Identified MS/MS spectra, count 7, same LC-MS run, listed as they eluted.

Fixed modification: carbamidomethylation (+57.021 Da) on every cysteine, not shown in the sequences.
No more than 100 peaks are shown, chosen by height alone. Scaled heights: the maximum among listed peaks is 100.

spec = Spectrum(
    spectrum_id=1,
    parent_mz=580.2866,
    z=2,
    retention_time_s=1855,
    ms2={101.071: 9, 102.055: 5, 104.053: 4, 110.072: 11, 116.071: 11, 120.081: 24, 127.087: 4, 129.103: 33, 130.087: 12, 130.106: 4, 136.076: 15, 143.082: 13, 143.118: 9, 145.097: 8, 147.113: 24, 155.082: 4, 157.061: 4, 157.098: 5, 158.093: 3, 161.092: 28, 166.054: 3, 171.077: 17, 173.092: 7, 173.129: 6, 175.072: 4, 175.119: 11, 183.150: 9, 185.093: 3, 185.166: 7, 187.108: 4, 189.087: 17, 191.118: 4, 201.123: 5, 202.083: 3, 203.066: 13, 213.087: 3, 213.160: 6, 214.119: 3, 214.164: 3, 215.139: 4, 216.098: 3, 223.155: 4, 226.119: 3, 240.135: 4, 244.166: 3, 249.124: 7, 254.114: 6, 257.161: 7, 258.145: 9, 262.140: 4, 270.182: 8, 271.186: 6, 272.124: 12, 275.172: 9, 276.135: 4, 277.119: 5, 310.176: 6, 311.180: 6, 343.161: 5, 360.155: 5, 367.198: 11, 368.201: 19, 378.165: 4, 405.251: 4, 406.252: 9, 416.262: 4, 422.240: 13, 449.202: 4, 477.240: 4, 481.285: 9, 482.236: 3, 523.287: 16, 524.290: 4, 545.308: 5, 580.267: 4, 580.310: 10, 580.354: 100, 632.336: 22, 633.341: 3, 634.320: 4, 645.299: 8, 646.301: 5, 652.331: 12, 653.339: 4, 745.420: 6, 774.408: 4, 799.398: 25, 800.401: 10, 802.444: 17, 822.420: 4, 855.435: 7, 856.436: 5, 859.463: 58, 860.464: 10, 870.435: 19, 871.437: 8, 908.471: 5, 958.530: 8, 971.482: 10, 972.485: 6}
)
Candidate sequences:
1. TSTAFETFQK | almost certain
Peak identities: 129.10 y1-H2O | 161.09 a2 | 799.40 y6 | 120.08 imm(F) | 147.11 y1 | 870.44 y7 | 171.08 b2-H2O | 189.09 b2 | 523.29 y4 | 422.24 y3 | 652.33 y5 | 130.09 y1-NH3 | 272.12 b3-H2O | 800.40 y6 13C | 971.48 y8 | 101.07 imm(Q) | 275.17 y2 | 258.15 y2-NH3 | 871.44 y7 13C | 257.16 y2-H2O | 972.49 y8 13C | 343.16 b4-H2O | 102.06 imm(E) | 360.16 int. FET-H2O | 477.24 y8-H2O²⁺ | 653.34 y5 13C | 378.17 int. FET | 634.32 y5-H2O | 524.29 y4 13C | 449.20 int. TAFE | 262.14 a3 | 130.11 y1-H2O 13C

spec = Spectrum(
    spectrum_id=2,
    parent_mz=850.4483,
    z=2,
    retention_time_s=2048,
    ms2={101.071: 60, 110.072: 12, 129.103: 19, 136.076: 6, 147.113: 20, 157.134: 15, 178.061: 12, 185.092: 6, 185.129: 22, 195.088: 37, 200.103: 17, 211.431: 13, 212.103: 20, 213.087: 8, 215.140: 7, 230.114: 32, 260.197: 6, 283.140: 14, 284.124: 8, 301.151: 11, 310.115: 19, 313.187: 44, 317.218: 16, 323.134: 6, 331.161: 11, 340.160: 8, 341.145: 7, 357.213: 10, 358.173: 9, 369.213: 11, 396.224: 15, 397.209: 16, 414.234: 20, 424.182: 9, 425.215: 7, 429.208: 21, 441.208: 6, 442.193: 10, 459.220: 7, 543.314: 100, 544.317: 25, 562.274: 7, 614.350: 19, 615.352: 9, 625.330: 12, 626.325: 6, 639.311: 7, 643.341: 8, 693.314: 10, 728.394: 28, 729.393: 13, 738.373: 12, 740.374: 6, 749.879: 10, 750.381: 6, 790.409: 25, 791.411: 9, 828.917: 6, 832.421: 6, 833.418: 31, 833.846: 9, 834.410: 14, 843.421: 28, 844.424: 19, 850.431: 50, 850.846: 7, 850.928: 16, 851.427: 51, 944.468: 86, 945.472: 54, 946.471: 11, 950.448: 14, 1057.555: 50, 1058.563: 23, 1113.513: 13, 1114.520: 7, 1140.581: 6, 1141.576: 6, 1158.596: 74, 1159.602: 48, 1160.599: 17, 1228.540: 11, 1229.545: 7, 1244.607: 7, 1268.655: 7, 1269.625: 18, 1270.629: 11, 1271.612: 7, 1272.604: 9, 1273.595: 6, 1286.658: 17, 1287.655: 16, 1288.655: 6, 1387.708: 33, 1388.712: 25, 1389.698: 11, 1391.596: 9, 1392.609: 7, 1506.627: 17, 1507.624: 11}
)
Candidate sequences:
1. IAQTQTITDNAPEGIK | almost certain
Peak identities: 543.31 y5 | 944.47 y9 | 1158.60 y11 | 101.07 imm(Q) | 945.47 y9 13C | 1057.56 y10 | 1159.60 y11 13C | 313.19 b3 | 1387.71 y13 | 230.11 int. QT | 728.39 y7 | 843.42 y8 | 544.32 y5 13C | 1388.71 y13 13C | 1058.56 y10 13C | 185.13 b2 | 429.21 int. AQTQ | 414.23 b4 | 147.11 y1 | 212.10 int. QT-H2O | 129.10 y1-H2O | 614.35 y6 | 844.42 y8 13C | 1269.63 y12-NH3 | 1286.66 y12 | 200.10 int. AQ | 1160.60 y11 13C2 | 1287.66 y12 13C | 317.22 y3 | 397.21 b4-NH3 | 157.13 a2 | 396.22 b4-H2O | 283.14 int. NAP | 729.39 y7 13C | 625.33 b6-H2O | 946.47 y9 13C2 | 331.16 int. TQT | 301.15 int. AQT | 1270.63 y12-NH3 13C | 749.88 y14-NH3²⁺ | 615.35 y6 13C | 358.17 int. QTQ | 284.12 int. PEG | 340.16 int. QTQ-H2O | 643.34 b6 | 459.22 int. QTQT | 215.14 int. TI | 1268.66 y12-H2O | 260.20 y2 | 1141.58 y11-NH3 | 750.38 y14-NH3²⁺ 13C | 1140.58 y11-H2O | 1288.66 y12 13C2

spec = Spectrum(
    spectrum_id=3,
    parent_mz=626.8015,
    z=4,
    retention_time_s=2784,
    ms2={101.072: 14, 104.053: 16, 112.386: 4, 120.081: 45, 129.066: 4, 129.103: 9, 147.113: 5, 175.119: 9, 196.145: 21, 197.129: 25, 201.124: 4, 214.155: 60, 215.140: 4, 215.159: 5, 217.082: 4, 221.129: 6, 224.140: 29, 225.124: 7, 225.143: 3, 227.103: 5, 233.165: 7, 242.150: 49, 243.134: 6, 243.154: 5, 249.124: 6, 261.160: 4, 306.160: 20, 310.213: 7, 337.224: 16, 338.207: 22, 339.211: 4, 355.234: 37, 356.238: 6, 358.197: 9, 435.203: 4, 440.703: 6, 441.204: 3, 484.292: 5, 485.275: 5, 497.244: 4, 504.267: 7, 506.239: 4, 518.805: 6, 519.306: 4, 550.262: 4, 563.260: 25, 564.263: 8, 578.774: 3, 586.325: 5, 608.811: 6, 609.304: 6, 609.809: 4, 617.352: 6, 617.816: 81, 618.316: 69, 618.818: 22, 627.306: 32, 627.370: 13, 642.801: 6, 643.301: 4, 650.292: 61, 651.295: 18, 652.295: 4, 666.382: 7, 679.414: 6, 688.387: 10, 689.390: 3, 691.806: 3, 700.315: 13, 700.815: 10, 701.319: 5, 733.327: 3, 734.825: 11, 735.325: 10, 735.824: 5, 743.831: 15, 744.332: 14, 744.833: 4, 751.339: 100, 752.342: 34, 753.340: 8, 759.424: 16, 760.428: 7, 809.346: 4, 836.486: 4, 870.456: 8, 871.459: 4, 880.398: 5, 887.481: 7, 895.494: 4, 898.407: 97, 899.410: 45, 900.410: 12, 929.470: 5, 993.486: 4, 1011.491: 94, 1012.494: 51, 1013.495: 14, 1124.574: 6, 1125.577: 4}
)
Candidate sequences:
1. KPERDEWGTGQDSMQAALDLEK | highly likely
Peak identities: 104.05 imm(M) | 759.42 y7 | 743.83 b13²⁺ | 744.33 b13²⁺ 13C | 101.07 imm(Q) | 700.32 b12²⁺ | 734.83 b13-H2O²⁺ | 735.33 b13-H2O²⁺ 13C | 688.39 y6 | 700.82 b12²⁺ 13C | 129.10 y1-H2O | 870.46 y8-NH3 | 760.43 y7 13C | 887.48 y8 | 504.27 y4 | 617.35 y5 | 609.30 b5-NH3 | 642.80 b11²⁺ | 735.82 b13-H2O²⁺ 13C2 | 147.11 y1 | 701.32 b12²⁺ 13C2 | 550.26 b9²⁺ | 744.83 b13²⁺ 13C2 | 809.35 b14²⁺ | 643.30 b11²⁺ 13C | 871.46 y8-NH3 13C | 691.81 b12-NH3²⁺ | 578.77 b10²⁺ | 689.39 y6 13C

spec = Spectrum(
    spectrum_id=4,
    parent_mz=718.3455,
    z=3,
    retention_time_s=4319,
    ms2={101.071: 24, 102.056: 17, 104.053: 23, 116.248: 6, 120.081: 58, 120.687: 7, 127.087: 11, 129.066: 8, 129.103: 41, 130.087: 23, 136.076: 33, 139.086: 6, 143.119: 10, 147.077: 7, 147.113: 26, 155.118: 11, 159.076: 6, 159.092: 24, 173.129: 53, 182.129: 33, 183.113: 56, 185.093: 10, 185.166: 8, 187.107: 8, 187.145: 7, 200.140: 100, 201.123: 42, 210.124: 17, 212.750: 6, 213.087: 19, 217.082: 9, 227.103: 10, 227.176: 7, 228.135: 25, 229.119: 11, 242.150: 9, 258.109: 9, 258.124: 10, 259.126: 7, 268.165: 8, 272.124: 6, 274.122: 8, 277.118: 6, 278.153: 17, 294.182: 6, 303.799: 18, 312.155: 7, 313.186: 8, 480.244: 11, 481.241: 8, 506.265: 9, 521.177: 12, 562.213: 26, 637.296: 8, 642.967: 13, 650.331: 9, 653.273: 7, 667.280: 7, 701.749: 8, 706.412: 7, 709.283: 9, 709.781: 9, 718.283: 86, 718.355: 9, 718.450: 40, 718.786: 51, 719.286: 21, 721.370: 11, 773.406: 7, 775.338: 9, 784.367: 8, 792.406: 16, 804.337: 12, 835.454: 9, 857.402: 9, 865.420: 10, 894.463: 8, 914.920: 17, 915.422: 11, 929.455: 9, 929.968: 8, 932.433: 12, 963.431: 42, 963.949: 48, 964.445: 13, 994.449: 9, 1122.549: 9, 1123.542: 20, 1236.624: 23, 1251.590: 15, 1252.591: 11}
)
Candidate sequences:
1. QVPDFSDIEKEDLMEVMK | almost certain
Peak identities: 200.14 a2 | 120.08 imm(F) | 963.43 y16²⁺ | 129.10 y1-H2O | 147.11 y1 | 562.21 int. PDFSD | 228.14 b2 | 101.07 a1 | 130.09 y1-NH3 | 104.05 imm(M) | 210.12 b2-H2O | 278.15 y2 | 102.06 imm(E) | 914.92 y15²⁺ | 1251.59 y10 | 915.42 y15²⁺ 13C | 1252.59 y10 13C | 865.42 y7 | 1122.55 y9 | 506.27 y4 | 857.40 y14²⁺ | 994.45 y8 | 637.30 y5 | 312.16 int. VPD

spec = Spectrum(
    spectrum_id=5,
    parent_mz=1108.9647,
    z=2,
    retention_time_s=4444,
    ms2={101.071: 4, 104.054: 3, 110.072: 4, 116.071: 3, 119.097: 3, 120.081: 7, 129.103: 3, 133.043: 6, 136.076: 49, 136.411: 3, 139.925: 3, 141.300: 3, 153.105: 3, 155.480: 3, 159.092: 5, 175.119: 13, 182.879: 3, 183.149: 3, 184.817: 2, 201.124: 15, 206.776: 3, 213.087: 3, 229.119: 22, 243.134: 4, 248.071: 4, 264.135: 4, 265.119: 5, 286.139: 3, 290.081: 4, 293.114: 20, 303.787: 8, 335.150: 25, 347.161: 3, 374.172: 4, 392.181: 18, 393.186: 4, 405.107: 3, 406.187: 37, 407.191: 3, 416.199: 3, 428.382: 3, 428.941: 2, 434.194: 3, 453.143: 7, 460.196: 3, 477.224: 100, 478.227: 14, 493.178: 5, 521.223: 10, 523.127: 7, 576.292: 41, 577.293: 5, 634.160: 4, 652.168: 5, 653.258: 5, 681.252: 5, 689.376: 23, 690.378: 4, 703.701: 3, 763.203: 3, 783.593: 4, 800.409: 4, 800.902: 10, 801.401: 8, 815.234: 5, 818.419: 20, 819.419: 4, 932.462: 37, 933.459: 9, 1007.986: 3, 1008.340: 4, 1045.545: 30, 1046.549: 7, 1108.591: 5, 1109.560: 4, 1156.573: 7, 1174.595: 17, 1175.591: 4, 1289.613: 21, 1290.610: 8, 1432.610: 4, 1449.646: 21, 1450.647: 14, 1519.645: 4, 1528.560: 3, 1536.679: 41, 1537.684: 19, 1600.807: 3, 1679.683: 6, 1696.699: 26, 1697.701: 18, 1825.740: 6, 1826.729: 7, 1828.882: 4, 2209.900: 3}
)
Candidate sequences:
1. DLYECSCDELNELVAACR | almost certain
Peak identities: 477.22 y4 | 136.08 imm(Y) | 576.29 y5 | 1536.68 y13 | 932.46 y8 | 406.19 y3 | 1045.55 y9 | 1696.70 y14 | 335.15 y2 | 689.38 y6 | 229.12 b2 | 1449.65 y12 | 1289.61 y11 | 818.42 y7 | 293.11 int. YE | 1537.68 y13 13C | 1697.70 y14 13C | 392.18 b3 | 1174.60 y10 | 201.12 a2 | 478.23 y4 13C | 1450.65 y12 13C | 175.12 y1 | 521.22 b4 | 933.46 y8 13C | 1290.61 y11 13C | 523.13 int. CSCD | 1046.55 y9 13C | 1156.57 y10-H2O | 453.14 int. YEC | 1826.73 y15 13C | 133.04 imm(C(cam)) | 1825.74 y15 | 1679.68 y14-NH3 | 577.29 y5 13C | 653.26 a5 | 681.25 b5 | 265.12 int. YE-CO | 1432.61 y12-NH3 | 1175.59 y10 13C | 1519.65 y13-NH3 | 290.08 int. EC | 374.17 b3-H2O | 248.07 int. CS | 819.42 y7 13C | 690.38 y6 13C | 800.41 y7-H2O | 243.13 int. EL | 393.19 b3 13C | 405.11 int. CDE | 460.20 y4-NH3 | 1528.56 b12 | 407.19 y3 13C

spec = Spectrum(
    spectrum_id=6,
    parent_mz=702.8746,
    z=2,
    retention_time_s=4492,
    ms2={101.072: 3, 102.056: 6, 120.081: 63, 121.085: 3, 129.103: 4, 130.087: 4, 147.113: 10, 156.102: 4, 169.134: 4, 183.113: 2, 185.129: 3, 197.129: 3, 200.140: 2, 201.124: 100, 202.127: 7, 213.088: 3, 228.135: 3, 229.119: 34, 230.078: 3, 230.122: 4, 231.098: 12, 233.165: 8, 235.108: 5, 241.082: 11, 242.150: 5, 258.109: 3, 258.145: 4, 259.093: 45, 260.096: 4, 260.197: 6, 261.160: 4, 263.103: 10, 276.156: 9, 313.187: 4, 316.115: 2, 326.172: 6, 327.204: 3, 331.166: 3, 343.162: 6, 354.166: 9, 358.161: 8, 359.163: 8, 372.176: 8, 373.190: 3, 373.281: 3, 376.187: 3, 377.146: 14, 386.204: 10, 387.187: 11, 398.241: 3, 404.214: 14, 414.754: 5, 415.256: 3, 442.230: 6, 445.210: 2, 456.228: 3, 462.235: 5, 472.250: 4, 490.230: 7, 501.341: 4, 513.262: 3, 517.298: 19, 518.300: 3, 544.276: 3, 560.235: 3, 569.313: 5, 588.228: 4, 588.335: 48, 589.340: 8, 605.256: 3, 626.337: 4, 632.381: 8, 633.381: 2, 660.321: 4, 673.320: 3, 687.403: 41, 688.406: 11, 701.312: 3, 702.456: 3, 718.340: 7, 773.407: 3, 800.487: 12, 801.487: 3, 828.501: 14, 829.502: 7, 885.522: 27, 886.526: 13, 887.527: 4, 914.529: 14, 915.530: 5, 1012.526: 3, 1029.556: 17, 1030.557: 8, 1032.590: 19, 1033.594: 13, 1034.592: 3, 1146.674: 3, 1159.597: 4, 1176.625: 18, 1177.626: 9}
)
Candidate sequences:
1. DIFDNLVALQEK | almost certain
Peak identities: 201.12 a2 | 120.08 imm(F) | 588.34 y5 | 687.40 y6 | 229.12 b2 | 517.30 y4 | 1176.63 y10 | 1029.56 y9 | 377.15 int. FDN | 914.53 y8 | 404.21 y3 | 800.49 y7 | 688.41 y6 13C | 387.19 y3-NH3 | 263.10 int. FD | 386.20 y3-H2O | 147.11 y1 | 1177.63 y10 13C | 276.16 y2 | 589.34 y5 13C | 1030.56 y9 13C | 233.17 int. IF-CO | 718.34 b6 | 202.13 a2 13C | 490.23 int. IFDN | 343.16 int. DNL | 442.23 int. DNLV | 102.06 imm(E) | 915.53 y8 13C | 235.11 int. FD-CO | 242.15 int. LQ | 129.10 y1-H2O | 258.15 y2-H2O | 130.09 y1-NH3 | 261.16 int. IF | 230.12 b2 13C | 588.23 b5-NH3 | 1159.60 y10-NH3 | 313.19 int. ALQ | 230.08 int. DN | 376.19 b3 | 121.09 imm(F) 13C | 605.26 b5 | 258.11 int. QE | 801.49 y7 13C | 228.14 int. NL | 518.30 y4 13C | 327.20 int. NLV | 1012.53 y9-NH3 | 398.24 int. NLVA | 101.07 imm(Q) | 185.13 int. AL | 200.14 int. NL-CO
Probable co-eluting peptide: EEIFGPVMQILK, 2+, precursor 702.39. Ions: 259.09 b2 | 260.20 y2 | 372.18 b3 | 373.28 y3 | 501.34 y4 | 632.38 y5 | 673.32 b6 | 828.50 y7 | 885.52 y8 | 1032.59 y9

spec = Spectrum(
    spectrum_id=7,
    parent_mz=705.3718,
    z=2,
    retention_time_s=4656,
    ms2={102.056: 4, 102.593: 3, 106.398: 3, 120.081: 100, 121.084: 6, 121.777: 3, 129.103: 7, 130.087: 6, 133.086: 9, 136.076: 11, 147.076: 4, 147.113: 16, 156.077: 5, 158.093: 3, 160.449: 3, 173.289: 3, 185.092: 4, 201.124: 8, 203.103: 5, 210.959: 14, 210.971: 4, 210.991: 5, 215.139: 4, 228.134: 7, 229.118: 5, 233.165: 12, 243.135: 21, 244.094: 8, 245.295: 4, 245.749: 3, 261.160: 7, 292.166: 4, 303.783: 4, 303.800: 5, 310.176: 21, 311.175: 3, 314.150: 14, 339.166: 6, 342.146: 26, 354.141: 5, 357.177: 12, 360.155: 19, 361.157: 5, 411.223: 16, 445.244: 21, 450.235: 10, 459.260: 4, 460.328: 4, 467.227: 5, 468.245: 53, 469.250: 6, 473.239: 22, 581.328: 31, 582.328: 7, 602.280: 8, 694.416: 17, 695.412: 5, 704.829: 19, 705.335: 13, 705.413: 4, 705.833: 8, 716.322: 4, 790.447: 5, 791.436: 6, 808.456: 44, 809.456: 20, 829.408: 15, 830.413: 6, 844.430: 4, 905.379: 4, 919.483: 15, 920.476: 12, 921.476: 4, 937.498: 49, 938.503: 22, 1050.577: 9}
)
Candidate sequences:
1. [-17.0265]-QTFLENLLGTYK | almost certain
Peak identities: 120.08 imm(F) | 468.25 y4 | 937.50 y8 | 808.46 y7 | 581.33 y5 | 342.15 b3-H2O | 473.24 b4 | 938.50 y8 13C | 310.18 y2 | 243.14 int. LE | 445.24 a4 | 809.46 y7 13C | 360.16 b3 | 694.42 y6 | 411.22 y3 | 147.11 y1 | 829.41 b7 | 919.48 y8-H2O | 233.17 int. FL-CO | 357.18 int. LEN | 136.08 imm(Y) | 450.24 y4-H2O | 1050.58 y9 | 602.28 b5 | 244.09 int. EN | 582.33 y5 13C | 261.16 int. FL | 129.10 y1-H2O | 228.13 int. NL | 130.09 y1-NH3 | 339.17 int. LEN-H2O | 121.08 imm(F) 13C | 830.41 b7 13C | 791.44 y7-NH3 | 469.25 y4 13C | 361.16 b3 13C | 790.45 y7-H2O | 292.17 y2-H2O | 716.32 b6 | 102.06 imm(E) | 215.14 int. LE-CO | 185.09 a2

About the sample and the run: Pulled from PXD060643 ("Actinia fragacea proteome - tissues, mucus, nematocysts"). Taxonomy: Actinia fragacea. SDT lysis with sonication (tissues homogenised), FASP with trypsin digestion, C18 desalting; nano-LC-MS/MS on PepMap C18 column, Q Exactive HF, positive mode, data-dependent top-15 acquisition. The proteins had been digested by trypsin. How were the spectra acquired? On Q Exactive HF, using HCD.